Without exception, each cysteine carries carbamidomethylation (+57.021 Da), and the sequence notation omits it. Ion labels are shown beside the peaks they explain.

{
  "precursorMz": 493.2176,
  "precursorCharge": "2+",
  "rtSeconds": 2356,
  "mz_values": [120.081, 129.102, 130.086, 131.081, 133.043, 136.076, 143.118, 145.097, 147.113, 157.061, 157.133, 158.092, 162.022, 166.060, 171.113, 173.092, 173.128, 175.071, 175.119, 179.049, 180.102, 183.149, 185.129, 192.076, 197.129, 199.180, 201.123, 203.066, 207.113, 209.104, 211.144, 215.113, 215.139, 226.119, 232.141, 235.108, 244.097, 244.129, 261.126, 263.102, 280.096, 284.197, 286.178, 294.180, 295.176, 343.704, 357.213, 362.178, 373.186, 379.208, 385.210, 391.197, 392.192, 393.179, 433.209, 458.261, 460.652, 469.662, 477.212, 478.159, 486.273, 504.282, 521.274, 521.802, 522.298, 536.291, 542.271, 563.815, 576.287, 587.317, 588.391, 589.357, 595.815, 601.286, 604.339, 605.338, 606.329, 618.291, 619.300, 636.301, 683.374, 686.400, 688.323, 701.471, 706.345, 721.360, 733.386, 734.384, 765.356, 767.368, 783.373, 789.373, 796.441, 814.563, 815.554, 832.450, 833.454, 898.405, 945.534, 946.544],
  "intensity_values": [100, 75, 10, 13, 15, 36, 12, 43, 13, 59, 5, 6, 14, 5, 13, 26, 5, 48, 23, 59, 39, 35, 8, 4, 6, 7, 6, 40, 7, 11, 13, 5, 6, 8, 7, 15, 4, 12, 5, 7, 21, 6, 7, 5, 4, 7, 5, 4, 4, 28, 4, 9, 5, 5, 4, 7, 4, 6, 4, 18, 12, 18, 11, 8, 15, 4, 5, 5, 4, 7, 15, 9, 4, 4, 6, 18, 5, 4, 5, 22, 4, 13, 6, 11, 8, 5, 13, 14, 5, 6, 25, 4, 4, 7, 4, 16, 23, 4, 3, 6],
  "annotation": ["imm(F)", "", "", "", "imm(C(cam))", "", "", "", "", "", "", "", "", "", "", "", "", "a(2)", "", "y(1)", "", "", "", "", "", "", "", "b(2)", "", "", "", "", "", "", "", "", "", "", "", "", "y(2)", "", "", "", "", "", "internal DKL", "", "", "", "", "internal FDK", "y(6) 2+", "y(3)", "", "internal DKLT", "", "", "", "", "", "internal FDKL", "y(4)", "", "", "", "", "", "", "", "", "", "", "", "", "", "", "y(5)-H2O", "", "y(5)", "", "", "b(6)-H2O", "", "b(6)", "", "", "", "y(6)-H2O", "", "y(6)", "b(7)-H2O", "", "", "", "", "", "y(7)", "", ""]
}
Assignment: SDFDKLTC
How sure: 0.99
Molecular formula: C41H64N10O16S; Monoisotopic mass: 984.4222 Da; Error: -1.6 ppm; Backbone bonds with an ion: 7 of 7; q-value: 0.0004; Taxon: Dicentrarchus labrax; Specificity: one end was not made by the enzyme

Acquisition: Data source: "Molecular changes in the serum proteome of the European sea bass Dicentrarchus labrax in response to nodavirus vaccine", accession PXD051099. Source species: Dicentrarchus labrax. Experimental condition: material: blood serum. Enzymatic digestion was performed using trypsin. Data acquired on Orbitrap Exploris 480.